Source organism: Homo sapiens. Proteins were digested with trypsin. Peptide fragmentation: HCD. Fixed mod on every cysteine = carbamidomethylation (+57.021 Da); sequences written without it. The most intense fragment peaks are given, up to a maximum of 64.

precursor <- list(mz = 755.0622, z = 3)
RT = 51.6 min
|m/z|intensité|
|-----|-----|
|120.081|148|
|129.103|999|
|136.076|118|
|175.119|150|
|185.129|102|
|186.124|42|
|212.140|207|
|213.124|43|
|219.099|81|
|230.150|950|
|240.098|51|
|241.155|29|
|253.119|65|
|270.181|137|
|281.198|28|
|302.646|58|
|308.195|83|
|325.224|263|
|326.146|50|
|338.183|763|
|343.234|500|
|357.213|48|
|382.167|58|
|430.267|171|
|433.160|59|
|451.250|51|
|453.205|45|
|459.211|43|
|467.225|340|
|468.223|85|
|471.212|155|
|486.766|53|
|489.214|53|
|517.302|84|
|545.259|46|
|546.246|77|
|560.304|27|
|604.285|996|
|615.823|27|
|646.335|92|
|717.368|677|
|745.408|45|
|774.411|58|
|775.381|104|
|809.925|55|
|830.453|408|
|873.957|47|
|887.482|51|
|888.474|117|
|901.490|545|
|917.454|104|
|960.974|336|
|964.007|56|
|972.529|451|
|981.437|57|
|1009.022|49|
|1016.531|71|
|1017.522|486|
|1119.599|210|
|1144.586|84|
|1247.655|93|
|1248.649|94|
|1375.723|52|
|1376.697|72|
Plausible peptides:
- TKLSSQEIQ(deam)QFAALLHEYR | high, 90%
- TKLSSQ(deam)EIQQFAALLHEYR | very low, 5%
Formula: C101H159N27O32; Precursor error: +0.1 ppm; Explained intensity: 76%; Bonds covered: 16 of 18; Protein: Cerebral cavernous malformations 2 protein (CCM2, Q9BSQ5); Location: 308-326; Protein's organism: Homo sapiens; Precursor neutral mass: 2262.165 Da; Stretches of unproven order: T1-K2, E7-I8
Assignments under the best match: 604.285 [y4] | 230.150 [b2] | 338.183 [y2] | 717.368 [y5] | 901.490 [y7] | 343.234 [b3] | 1017.522 [y17^2] | 972.529 [y8] | 830.453 [y6] | 467.225 [y3] | 960.974 [y16^2] | 325.224 [b3-H2O] | 1119.599 [y9] | 212.140 [b2-H2O] | 430.267 [b4] | 175.119 [y1] | 120.081 [immonium F] | 136.076 [immonium Y] | 917.454 [y15^2] | 185.129 [int. AL] | 1248.649 [y10+i] | 1247.655 [y10] | 646.335 [b11^2] | 517.302 [b5] | 1144.586 [b10] | 1376.697 [y11] | 1016.531 [b9] | 302.646 [y4^2] | 809.925 [y13^2] | 486.766 [y8^2] | 451.250 [y7^2] | 887.482 [b8] | 213.124 [b2-NH3] | 615.823 [y10-NH3^2] | 560.304 [y9^2]